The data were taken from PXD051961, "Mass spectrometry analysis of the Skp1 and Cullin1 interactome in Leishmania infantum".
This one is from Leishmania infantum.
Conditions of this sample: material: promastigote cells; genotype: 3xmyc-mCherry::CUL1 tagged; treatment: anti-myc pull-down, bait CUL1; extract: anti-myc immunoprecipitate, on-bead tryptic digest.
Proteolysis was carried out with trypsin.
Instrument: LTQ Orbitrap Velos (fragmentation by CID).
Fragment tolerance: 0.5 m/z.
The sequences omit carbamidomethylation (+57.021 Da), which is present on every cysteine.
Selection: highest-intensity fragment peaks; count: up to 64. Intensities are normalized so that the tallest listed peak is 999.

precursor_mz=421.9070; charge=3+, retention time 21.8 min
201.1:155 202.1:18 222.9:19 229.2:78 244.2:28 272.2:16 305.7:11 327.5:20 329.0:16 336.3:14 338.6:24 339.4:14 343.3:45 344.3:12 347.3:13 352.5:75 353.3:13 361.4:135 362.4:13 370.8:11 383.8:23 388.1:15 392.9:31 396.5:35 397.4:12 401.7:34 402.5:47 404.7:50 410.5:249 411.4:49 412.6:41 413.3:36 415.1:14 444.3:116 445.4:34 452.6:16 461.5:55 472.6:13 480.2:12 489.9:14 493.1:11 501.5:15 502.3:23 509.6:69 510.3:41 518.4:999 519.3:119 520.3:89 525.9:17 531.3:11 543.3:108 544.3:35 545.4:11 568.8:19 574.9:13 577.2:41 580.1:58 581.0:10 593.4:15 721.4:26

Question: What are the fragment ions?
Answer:
  201.1 a2
  229.2 b2
  244.2 y2
  361.4 b6(2+)
  392.9 y7(2+)
  444.3 y4
  445.4 y4+i
  518.4 y9(2+)
  543.3 y5
  544.3 y5+i
  721.4 b6

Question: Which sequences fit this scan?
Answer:
1. DLNHLQVTVPK | 99%

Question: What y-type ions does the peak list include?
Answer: y2, y4, y5, y7 and y9.